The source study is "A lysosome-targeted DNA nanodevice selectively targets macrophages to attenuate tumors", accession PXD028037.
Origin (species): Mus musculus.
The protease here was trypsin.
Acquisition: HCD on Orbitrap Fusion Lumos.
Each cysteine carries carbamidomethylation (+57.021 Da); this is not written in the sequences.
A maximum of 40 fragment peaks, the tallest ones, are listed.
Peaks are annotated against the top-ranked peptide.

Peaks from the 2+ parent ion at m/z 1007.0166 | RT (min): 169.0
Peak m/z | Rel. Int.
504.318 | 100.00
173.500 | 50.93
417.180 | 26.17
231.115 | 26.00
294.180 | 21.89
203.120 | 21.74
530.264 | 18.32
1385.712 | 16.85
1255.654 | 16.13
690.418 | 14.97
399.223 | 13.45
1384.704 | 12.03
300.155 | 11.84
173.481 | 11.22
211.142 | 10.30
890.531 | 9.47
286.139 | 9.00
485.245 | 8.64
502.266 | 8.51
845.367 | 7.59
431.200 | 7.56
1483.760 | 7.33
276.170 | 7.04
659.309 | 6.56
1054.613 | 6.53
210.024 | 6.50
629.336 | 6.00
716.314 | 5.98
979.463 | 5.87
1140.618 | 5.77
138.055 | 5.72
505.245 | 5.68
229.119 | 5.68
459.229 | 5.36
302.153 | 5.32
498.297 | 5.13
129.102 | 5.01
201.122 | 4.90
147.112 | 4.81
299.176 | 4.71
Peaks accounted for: y1 +K at 147.112, y2 +F at 294.180, y4 +PI at 504.318, y6 +SV at 690.418, y8 +SI at 890.531, y10 +SY at 1140.618, y11 +N[+0.9840] at 1255.654, y12 +E at 1384.704, y13 +V at 1483.760, b2 +MV at 231.115, b3 +A at 302.153, b4 +D at 417.180, b5 +L at 530.264, b6 +V at 629.336, y1-H2O at 129.102, y2-H2O at 276.170, a2 at 203.120, a5 at 502.266, SI internal at 201.122, PI internal at 211.142, DL internal at 229.119, VAD internal at 286.139, ADL internal at 300.155, VADL internal at 399.223, y12+i at 1385.712
Top candidate: MVADLVEN[+0.9840]SYSISVPIFK
Reliability: 0.98
Close rivals: -
PTMs: deamidation on N8 | Chemical formula: C92H145N19O29S | Mass error: +0.5 ppm | Intensity explained: 73% | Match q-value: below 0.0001 | Source protein: Vigilin (Hdlbp, Q8VDJ3) | Protein's organism: Mus musculus